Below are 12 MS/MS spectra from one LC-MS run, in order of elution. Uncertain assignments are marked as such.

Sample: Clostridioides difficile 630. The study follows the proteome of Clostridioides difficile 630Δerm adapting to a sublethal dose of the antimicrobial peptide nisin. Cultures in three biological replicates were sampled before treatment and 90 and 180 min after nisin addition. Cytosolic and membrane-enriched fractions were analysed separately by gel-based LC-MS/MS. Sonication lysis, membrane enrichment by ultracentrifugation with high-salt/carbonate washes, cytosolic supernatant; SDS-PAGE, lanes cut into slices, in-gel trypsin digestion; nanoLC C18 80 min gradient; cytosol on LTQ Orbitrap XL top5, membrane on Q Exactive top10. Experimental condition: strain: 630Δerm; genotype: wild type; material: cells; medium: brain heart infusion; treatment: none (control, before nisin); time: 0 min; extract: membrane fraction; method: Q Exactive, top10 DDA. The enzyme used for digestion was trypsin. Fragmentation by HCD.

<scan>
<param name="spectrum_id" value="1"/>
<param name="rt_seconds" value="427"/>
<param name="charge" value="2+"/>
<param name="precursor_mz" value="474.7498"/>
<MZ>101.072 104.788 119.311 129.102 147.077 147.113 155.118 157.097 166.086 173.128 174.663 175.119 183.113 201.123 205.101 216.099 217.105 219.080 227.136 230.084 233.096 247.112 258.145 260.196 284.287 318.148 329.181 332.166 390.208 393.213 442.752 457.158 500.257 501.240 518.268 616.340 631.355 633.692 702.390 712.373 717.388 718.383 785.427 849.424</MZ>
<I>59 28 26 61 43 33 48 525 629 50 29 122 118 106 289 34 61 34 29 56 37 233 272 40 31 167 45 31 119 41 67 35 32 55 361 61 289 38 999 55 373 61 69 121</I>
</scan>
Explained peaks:
mz,ion
175.12,y1 +R
390.21,y3 +SQ
518.27,y4 +Q
631.36,y5 +I
702.39,y6 +A
849.42,y7 +M(+15.99)
247.11,b2 +VM(+15.99)
318.15,b3 +A
500.26,y4-H2O
501.24,y4-NH3
785.43,y7-CH4SO
183.11,b2-CH4SO
442.75,p-CH4SO++
216.10,internal QS
219.08,internal M(+15.99)A
329.18,internal IQS
332.17,internal M(+15.99)AI
101.07,immonium Q
Interpretation: VM(+15.99)AIQSQR
Conf.: 0.99
Molecular formula: C38H69N13O13S
Precursor error: -0.8 ppm
Share of listed intensity explained: 49%
Protein: Na(+)/H(+) antiporter (CD630_26691, Q183A2)
Position in protein: 639-646
Residues whose order the peaks leave open: S6-Q7

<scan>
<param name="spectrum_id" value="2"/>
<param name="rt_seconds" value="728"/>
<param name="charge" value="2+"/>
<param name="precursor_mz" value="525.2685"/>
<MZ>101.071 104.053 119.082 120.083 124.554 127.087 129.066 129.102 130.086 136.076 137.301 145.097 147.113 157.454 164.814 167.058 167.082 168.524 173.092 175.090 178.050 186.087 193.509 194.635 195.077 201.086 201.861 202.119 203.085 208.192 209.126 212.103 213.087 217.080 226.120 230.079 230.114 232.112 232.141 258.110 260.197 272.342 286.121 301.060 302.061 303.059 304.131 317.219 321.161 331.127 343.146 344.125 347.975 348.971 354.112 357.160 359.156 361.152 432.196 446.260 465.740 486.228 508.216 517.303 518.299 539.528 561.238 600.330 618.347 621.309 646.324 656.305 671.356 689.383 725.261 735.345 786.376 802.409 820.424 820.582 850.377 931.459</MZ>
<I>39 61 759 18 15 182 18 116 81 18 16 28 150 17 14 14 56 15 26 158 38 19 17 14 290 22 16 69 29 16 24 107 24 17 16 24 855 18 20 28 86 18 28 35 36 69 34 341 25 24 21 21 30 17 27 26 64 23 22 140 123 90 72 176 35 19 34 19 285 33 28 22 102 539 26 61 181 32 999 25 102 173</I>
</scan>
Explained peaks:
mz,ion
147.11,y1 +K
260.20,y2 +L
317.22,y3 +G
446.26,y4 +E
517.30,y5 +A
618.35,y6 +T
689.38,y7 +A
820.42,y8 +M
230.11,b2 +TQ
361.15,b3 +M
432.20,b4 +A
129.10,y1-H2O
130.09,y1-NH3
600.33,y6-H2O
802.41,y8-H2O
931.46,y9-NH3
465.74,y9-H2O++
212.10,b2-H2O
213.09,b2-NH3
343.15,b3-H2O
344.13,b3-NH3
202.12,a2
145.10,internal AT-CO
173.09,internal AT
175.09,internal MA-CO
201.09,internal AE
203.09,internal MA
258.11,internal AEG
286.12,internal MAT-H2O
304.13,internal MAT
359.16,internal TAEG
101.07,immonium Q
104.05,immonium M
Interpretation: TQMATAEGLK
Conf.: 0.99
Molecular formula: C43H76N12O16S
Precursor error: +0.1 ppm
Share of listed intensity explained: 64%
Protein: Band 7 domain-containing protein (CD630_08810, Q18A72)
Position in protein: 261-270
Residues whose order the peaks leave open: T1-Q2

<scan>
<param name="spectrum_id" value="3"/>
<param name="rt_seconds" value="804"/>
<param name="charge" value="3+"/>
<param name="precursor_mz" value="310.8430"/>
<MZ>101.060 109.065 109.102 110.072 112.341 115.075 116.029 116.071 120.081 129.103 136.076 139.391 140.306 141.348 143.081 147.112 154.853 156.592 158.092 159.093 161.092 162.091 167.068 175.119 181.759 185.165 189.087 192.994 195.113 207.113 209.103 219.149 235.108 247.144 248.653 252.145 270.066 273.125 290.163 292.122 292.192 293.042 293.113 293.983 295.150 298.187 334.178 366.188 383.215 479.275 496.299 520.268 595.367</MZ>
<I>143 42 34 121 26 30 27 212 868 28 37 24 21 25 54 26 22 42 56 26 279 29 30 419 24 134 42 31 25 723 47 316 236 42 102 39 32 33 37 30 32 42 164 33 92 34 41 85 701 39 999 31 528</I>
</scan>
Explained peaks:
mz,ion
175.12,y1 +R
156.59,y2++ +H
383.22,y3 +A
496.30,y4 +I
248.65,y4++
595.37,y5 +V
298.19,y5++
189.09,b2 +TS
158.09,y1-NH3
295.15,y2-NH3
366.19,y3-NH3
479.28,y4-NH3
161.09,a2
207.11,internal SF-CO
209.10,internal AH
219.15,internal FV-CO
235.11,internal SF
247.14,internal FV
334.18,internal SFV
110.07,immonium H
120.08,immonium F
Interpretation: TSFVIAHR
Conf.: 0.99
Molecular formula: C42H67N13O11
Precursor error: -1.2 ppm
Share of listed intensity explained: 79%
Residues whose order the peaks leave open: T1-S2

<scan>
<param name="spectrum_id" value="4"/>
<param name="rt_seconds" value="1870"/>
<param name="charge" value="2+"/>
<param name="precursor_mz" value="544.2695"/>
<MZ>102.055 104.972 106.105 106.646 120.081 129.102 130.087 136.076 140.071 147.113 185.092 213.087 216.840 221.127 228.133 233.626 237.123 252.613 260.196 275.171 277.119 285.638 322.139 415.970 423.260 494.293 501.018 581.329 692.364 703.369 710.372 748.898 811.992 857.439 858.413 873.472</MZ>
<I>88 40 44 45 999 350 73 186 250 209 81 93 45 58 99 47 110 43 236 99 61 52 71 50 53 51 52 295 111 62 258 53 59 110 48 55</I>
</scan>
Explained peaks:
mz,ion
147.11,y1 +K
260.20,y2 +L
423.26,y3 +Y
494.29,y4 +A
581.33,y5 +S
710.37,y6 +E
857.44,y7 +F
129.10,y1-H2O
130.09,y1-NH3
692.36,y6-H2O
213.09,b2-H2O
102.06,a1
277.12,internal FE
322.14,internal SAY
120.08,immonium F
136.08,immonium Y
Interpretation: ETFESAYLK
Conf.: 0.99
Molecular formula: C50H74N10O17
Precursor error: +1.0 ppm
Share of listed intensity explained: 70%
Protein: DNA mismatch repair ATPase MutS (CD630_34080, Q180Q6)
Position in protein: 288-296
Residues whose order the peaks leave open: E1-T2

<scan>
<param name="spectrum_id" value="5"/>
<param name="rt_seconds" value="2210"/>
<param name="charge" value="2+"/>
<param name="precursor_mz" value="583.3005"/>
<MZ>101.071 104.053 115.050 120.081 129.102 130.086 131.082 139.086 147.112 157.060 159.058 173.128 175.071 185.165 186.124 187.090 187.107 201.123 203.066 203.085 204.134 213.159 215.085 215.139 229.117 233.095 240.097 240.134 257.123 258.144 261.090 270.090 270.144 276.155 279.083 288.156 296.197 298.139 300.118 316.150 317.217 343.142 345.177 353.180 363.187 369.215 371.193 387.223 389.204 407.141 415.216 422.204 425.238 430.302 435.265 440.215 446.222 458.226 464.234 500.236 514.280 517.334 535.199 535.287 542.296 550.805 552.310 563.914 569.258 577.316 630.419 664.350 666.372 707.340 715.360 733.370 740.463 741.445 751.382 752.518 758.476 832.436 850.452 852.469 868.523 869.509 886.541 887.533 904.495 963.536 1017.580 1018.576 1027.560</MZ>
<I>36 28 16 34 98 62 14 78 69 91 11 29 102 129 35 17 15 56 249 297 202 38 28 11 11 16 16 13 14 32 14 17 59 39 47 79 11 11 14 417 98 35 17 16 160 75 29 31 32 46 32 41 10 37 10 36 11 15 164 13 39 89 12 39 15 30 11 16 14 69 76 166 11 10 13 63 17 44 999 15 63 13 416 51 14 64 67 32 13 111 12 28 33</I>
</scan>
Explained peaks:
mz,ion
147.11,y1 +K
276.16,y2 +E
363.19,y3 +S
464.23,y4 +T
577.32,y5 +L
664.35,y6 +S
751.38,y7 +S
850.45,y8 +V
963.54,y9 +L
203.07,b2 +SD
316.15,b3 +L
415.22,b4 +V
129.10,y1-H2O
130.09,y1-NH3
258.14,y2-H2O
345.18,y3-H2O
446.22,y4-H2O
733.37,y7-H2O
832.44,y8-H2O
298.14,b3-H2O
175.07,a2
288.16,a3
387.22,a4
173.13,internal SL-CO
185.17,internal LV-CO
187.11,internal VS
201.12,internal SL
213.16,internal LV
215.14,internal LT
229.12,internal DL
389.20,internal SSLT
Interpretation: SDLVSSLTSEK
Conf.: 0.99
Molecular formula: C48H84N12O21
Precursor error: -0.8 ppm
Share of listed intensity explained: 61%
Protein: peptidylprolyl isomerase (prsA, Q185D5)
Position in protein: 344-354
Residues whose order the peaks leave open: S1-D2

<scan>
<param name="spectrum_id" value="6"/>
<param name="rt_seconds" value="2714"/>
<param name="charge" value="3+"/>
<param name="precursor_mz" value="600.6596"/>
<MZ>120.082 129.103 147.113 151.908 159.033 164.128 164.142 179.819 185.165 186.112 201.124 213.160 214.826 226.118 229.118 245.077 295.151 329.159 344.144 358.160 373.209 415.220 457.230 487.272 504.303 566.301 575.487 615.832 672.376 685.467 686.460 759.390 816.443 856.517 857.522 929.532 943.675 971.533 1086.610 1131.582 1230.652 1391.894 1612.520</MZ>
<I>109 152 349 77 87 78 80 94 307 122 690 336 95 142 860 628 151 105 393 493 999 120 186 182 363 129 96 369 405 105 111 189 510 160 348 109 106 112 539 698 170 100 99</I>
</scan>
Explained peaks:
mz,ion
147.11,y1 +K
373.21,y3 +PE
816.44,y7
929.53,y8 +I
1131.58,y10 +SD
566.30,y10++
1230.65,y11 +V
615.83,y11++
672.38,y12++ +L
229.12,b2 +ID
358.16,b3 +E
457.23,b4 +V
129.10,y1-H2O
201.12,a2
185.17,internal VL-CO
213.16,internal VL
245.08,internal DE
344.14,internal DEV
415.22,internal LVSD
Interpretation: IDEVLVSDISIKDPEK
Conf.: 0.99
Molecular formula: C79H134N18O29
Precursor error: +0.3 ppm
Share of listed intensity explained: 68%
Protein: ABC-type transport system, multidrug-family ATP-binding/permease (CD630_22110, Q186A1)
Position in protein: 474-489
Residues whose order the peaks leave open: I1-D2, S7-D8, S10-D13, P14-E15

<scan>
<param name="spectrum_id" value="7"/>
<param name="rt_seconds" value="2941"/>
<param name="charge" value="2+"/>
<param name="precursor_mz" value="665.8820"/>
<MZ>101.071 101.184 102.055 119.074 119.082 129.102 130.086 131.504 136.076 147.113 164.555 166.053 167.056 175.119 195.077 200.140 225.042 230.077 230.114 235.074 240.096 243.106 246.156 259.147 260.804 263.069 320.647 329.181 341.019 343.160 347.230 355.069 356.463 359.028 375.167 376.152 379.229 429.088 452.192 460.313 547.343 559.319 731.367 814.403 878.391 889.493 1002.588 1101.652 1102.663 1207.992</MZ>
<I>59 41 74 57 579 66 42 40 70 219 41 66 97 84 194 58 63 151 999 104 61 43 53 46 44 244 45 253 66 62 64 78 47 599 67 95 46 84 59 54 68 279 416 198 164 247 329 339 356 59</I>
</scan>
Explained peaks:
mz,ion
147.11,y1 +K
347.23,y3 +SI
460.31,y4 +L
547.34,y5 +S
889.49,y8 +DNL
1002.59,y9 +L
1101.65,y10 +V
230.11,b2 +TQ
329.18,b3 +V
129.10,y1-H2O
130.09,y1-NH3
379.23,y7-NH3++
343.16,internal LDN
101.07,immonium Q
1102.66,y10 M+1
Interpretation: TQVLDNLSLSIK
Conf.: 0.99
Molecular formula: C58H103N15O20
Precursor error: -0.7 ppm
Share of listed intensity explained: 42%
Protein: ABC-type transport system, multidrug-family ATP-binding/permease protein (CD630_10840, Q18AT8)
Position in protein: 345-356
Residues whose order the peaks leave open: T1-Q2, D5-L7, S10-I11

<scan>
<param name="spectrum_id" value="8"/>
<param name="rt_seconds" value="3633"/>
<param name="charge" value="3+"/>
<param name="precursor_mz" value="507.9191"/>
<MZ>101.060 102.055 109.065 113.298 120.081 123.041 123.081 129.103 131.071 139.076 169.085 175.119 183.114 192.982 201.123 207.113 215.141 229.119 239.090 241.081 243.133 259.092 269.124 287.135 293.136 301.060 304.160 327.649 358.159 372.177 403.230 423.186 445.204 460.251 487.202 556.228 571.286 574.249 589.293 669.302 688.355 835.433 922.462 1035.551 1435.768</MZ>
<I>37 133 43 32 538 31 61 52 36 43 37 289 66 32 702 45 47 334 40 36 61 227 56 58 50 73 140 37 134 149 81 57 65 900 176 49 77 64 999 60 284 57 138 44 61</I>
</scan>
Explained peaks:
mz,ion
175.12,y1 +R
304.16,y2 +E
403.23,y3 +V
460.25,y4 +G
589.29,y5 +E
688.36,y6 +V
835.43,y7 +F
922.46,y8 +S
1035.55,y9 +L
229.12,b2 +DL
358.16,b3 +E
487.20,b4 +E
287.14,y2-NH3
571.29,y5-H2O
669.30,b6-H2O
201.12,a2
215.14,internal LE-CO
241.08,internal EE-H2O
243.13,internal LE
259.09,internal EE
372.18,internal LEE
102.06,immonium E
120.08,immonium F
Interpretation: DLEELSFVEGVER
Conf.: 0.99
Molecular formula: C66H104N16O25
Precursor error: -0.3 ppm
Share of listed intensity explained: 84%
Protein: ABC-type transport system, permease (CD630_15270, Q18C46)
Position in protein: 85-97
Residues whose order the peaks leave open: D1-L2

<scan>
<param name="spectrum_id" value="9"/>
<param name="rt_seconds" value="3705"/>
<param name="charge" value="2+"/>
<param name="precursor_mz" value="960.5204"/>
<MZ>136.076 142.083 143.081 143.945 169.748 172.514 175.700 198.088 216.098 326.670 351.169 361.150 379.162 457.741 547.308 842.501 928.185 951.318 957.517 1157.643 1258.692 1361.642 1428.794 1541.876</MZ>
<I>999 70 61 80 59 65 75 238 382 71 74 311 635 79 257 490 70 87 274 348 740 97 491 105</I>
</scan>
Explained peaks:
mz,ion
547.31,y5
842.50,y8 +PVV
957.52,y9 +D
1157.64,y11 +SI
1258.69,y12 +T
1428.79,y14 +GI
1541.88,y15 +I
216.10,b2 +NT
379.16,b3 +Y
198.09,b2-H2O
361.15,b3-H2O
351.17,a3
136.08,immonium Y
Interpretation: NTYIGITSIDPVVLESAK
Conf.: 0.90
Molecular formula: C86H142N20O29
Precursor error: +0.6 ppm
Share of listed intensity explained: 87%
Protein: ABC-type transport system, glycine betaine/carnitine/choline permease (opuCC, Q18A95)
Position in protein: 101-118
Residues whose order the peaks leave open: N1-T2, G5-I6, S8-I9, P11-V13, L14-K18

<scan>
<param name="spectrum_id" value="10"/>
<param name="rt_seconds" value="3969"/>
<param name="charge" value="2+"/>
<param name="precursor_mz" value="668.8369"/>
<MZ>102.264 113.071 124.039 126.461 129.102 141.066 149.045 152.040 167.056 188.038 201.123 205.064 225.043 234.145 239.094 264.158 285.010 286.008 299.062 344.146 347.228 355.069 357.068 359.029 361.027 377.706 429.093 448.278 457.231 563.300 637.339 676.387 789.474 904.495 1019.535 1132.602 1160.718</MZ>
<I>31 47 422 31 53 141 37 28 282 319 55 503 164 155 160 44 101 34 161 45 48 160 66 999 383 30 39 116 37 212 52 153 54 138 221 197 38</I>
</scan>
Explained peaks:
mz,ion
234.15,y2 +SK
347.23,y3 +L
448.28,y4 +T
563.30,y5 +D
676.39,y6 +I
789.47,y7 +L
904.50,y8 +D
1019.54,y9 +D
1132.60,y10 +L
205.06,b2 +GM(+15.99)
129.10,y1-H2O
141.07,b2-CH4SO
344.15,internal LDD
457.23,internal LDDL
Interpretation: GM(+15.99)LDDLIDTLSK
Conf.: 0.99
Molecular formula: C56H97N13O22S
Precursor error: +0.0 ppm
Share of listed intensity explained: 36%
Protein: Membrane protein (CD630_14710, Q18BZ0)
Position in protein: 486-497
Residues whose order the peaks leave open: G1-M2, S11-K12

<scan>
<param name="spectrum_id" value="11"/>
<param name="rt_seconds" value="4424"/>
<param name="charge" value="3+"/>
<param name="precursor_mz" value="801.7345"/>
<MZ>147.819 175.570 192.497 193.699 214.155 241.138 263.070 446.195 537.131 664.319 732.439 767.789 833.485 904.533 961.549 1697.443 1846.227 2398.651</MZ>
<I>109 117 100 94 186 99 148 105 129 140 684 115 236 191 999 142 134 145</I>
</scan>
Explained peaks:
mz,ion
732.44,y6
833.49,y7 +T
904.53,y8 +A
961.55,y9 +G
664.32,b6-NH3
214.16,a2
263.07,internal M(+15.99)D
Interpretation: QLPDNIEDAAM(+15.99)DLGATPIYALR
Conf.: 0.60
Could also be: none of these, probability 0.40

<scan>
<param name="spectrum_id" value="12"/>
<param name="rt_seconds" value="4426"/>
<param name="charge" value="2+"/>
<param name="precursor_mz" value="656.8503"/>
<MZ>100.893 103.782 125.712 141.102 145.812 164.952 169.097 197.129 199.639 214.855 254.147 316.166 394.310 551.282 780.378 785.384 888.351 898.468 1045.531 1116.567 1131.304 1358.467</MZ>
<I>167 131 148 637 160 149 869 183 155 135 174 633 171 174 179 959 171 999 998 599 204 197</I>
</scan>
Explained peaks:
mz,ion
551.28,y5
785.38,y7 +SF
898.47,y8 +L
1045.53,y9 +F
1116.57,y10 +A
197.13,b2 +VP
141.10,internal PA-CO
169.10,internal PA
316.17,internal PAF
Interpretation: VPAFLSFFAGEK
Conf.: 0.90
Molecular formula: C65H93N13O16
Precursor error: -0.2 ppm
Share of listed intensity explained: 74%
Protein: PTS system, glucose-like IIBC component (CD630_30890, Q184S5)
Position in protein: 119-130
Residues whose order the peaks leave open: V1-P2, S6-F7, F8-K12